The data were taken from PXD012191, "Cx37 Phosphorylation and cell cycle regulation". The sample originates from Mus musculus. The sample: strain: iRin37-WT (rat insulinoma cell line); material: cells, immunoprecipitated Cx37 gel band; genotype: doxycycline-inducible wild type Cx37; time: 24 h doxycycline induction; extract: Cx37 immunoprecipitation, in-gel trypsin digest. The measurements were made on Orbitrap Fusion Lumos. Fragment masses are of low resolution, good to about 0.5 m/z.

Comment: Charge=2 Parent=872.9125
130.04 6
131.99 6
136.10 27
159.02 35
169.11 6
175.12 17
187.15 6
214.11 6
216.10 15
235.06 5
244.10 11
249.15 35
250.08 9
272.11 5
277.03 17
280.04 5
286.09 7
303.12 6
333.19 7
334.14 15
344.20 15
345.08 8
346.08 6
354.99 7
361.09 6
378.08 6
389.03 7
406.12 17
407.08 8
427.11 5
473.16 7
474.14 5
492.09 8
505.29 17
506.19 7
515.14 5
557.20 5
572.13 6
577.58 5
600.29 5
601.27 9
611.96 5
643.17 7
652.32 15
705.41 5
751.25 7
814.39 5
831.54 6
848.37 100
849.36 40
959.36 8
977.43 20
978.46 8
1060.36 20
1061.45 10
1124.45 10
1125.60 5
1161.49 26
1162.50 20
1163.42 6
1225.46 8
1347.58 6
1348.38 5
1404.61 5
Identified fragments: y1 (175.12), y2 (303.12), y3 (406.12), y4 (505.29), y5 (652.32), y7 (848.37), y8 (977.43), y9 (1124.45), y10 (1225.46), b2 (277.03), b3 (334.14), y2-NH3 (286.09), y3-NH3 (389.03), y8-H2O (959.36), a2 (249.15), imm. Y (136.10), imm. W (159.02), y4 M+1 (506.19), y7 M+1 (849.36), y8 M+1 (978.46), y9 M+1 (1125.60)
Likeliest peptide: LYGWTM[Oxidation]EPVFVCQR (confidence 99%)
PTMs: oxidation on M6
Theoretical neutral mass: 1743.8113 Da
Backbone bonds with an ion: 11 of 13
Neutral mass: 1743.810 Da
Order not fixed by the main ion series: L1-Y2, P8-V9